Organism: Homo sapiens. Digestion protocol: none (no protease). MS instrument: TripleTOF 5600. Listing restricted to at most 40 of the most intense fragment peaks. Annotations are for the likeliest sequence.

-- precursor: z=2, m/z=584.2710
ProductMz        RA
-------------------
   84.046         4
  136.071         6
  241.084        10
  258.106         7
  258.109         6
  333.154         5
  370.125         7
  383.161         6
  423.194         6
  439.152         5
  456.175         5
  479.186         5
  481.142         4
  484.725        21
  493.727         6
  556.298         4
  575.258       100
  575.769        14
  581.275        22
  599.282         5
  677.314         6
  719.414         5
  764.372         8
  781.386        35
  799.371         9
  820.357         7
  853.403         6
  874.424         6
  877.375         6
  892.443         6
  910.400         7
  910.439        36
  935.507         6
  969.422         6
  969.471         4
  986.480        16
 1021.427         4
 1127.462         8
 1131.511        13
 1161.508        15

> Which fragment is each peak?
84.046 imm(E-H2O)
241.084 b2-NH3+
258.109 b2+
370.125 b3-NH3+
456.175 b4-H2O+
484.725 b8-H2O++
493.727 b8++
575.258 parent-H2O++
581.275 y4+
677.314 y5-NH3+
764.372 y6-NH3+
781.386 y6+
853.403 b7-H2O+
910.439 y7+
969.422 b8-NH3+

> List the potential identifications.
QEESLRQDY, 99%

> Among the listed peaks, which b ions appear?
b2 and b8.

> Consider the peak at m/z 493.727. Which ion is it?
You are looking at b8++ at m/z 493.727, which corresponds to the first 8 residues (QEESLRQD), charge 2+.

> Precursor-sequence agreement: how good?
Since the calculated m/z is 584.2675, the error works out to +6.0 ppm.